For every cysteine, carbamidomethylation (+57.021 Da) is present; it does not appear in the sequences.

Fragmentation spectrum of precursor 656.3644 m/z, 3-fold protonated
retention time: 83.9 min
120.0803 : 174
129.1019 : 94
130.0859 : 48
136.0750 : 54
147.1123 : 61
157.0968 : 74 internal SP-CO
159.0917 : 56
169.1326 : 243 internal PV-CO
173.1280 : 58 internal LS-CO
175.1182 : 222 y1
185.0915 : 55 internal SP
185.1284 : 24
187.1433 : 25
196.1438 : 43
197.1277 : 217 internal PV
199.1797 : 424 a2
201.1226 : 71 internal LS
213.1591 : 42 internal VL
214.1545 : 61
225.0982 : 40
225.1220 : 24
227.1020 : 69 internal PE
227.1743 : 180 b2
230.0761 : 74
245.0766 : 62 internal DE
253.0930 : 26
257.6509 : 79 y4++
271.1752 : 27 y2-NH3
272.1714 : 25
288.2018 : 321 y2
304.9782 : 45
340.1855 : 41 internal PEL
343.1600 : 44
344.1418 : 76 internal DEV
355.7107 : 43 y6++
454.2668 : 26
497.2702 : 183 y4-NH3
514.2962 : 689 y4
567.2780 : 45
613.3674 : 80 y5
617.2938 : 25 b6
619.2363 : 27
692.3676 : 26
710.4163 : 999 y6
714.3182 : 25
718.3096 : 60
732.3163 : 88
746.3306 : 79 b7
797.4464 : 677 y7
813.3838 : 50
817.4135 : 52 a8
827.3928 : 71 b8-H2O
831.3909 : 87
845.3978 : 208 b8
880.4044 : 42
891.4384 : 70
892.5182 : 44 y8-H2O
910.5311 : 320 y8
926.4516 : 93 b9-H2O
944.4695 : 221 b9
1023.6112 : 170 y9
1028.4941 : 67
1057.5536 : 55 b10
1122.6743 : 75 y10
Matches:
1) LLGSMDEVVLLSPVPELR, secure, 99%
Modifications: none
Theoretical neutral mass: 1966.0809 Da
Share of listed intensity explained: 81%
Backbone bonds with an ion: 12 of 17
Observed mass: 1966.071 Da

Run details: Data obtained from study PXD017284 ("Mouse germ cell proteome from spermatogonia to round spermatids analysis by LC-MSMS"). The origin of the sample is Mus musculus. Sample details: material: male germ cells; fraction: fraction 3. Enzyme: trypsin. Fragment spectra were generated by HCD and measured on Q Exactive HF.